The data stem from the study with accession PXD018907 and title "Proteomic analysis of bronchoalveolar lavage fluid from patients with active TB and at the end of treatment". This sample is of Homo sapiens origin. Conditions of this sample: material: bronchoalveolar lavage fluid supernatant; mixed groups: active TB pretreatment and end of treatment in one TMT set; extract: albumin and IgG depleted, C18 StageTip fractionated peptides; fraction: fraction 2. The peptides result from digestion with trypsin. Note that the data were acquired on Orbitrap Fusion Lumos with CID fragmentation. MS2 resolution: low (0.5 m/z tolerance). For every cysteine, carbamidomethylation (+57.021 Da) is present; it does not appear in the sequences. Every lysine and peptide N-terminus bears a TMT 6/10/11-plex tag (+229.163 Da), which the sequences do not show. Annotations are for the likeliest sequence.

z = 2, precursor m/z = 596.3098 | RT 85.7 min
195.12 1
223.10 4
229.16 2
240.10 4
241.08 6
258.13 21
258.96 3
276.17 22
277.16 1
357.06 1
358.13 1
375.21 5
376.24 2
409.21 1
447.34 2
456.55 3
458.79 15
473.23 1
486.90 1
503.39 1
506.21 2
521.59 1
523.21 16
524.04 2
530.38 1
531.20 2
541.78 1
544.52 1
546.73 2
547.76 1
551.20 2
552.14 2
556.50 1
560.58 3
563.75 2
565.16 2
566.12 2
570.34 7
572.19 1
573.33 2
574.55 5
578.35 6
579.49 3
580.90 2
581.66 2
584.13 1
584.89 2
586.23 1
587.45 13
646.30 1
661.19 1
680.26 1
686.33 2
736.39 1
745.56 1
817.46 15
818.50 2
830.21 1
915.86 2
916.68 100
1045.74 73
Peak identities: {"y(2) +EQ": 276.17, "y(3) +V": 375.21, "b(2) +II": 456.55, "b(5) +DDM": 817.46, "b(6) +V": 916.68, "b(7) +E": 1045.74, "y(2)-H2O": 258.13, "p-H2O++": 587.45, "b(5) 13C": 818.50}
Rank 1: IIDDMVEQ
How sure: 0.98
PTMs: only the fixed ones; Elemental formula: C48[13C]4H87N10[15N]O18S; Mass error: -0.4 ppm; Bond coverage: 4 of 7; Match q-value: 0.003; Organism: Homo sapiens